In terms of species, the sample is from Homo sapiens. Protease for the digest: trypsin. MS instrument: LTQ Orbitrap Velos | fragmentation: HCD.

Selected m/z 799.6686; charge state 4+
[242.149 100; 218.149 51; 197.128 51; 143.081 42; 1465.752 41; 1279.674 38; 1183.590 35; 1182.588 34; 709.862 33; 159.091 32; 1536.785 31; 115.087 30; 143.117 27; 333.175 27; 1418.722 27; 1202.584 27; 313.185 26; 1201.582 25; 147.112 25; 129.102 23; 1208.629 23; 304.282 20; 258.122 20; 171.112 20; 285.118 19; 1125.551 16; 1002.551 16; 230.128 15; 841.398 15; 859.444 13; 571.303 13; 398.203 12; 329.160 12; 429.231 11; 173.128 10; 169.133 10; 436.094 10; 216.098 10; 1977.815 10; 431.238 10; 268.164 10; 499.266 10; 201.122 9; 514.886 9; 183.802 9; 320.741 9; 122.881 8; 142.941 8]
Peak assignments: y1 +K (147.112), y2 +A (218.149), y3 +D (333.175), y8 (859.444), y10 +HE (1125.551), y13 +PPV (1418.722), y13 2+ (709.862), b2 +AA (143.081), b3 +V (242.149), b4 +A (313.185), b5 +W (499.266), y1-H2O (129.102), y2-NH3 (201.122), y4-NH3 (429.231), a2 (115.087), int AV-CO (143.117), int PV-CO (169.133), int AV (171.112), int PV (197.128), int AW-CO (230.128), int AW (258.122), int APV (268.164), int AWA (329.160), int PPVH (431.238), immonium W (159.091)
Sequences that fit:
1) AAVAWANQNRAPVLSIDPPVHEVEQGIDAK: good
Monoisotopic mass: 3194.6473 Da | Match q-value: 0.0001 | Protein match: Enhancer of mRNA-decapping protein 3 (EDC3, Q96F86) | Residues the ladder does not order: A6-D17, P18-V20, H21-E22, V23-I27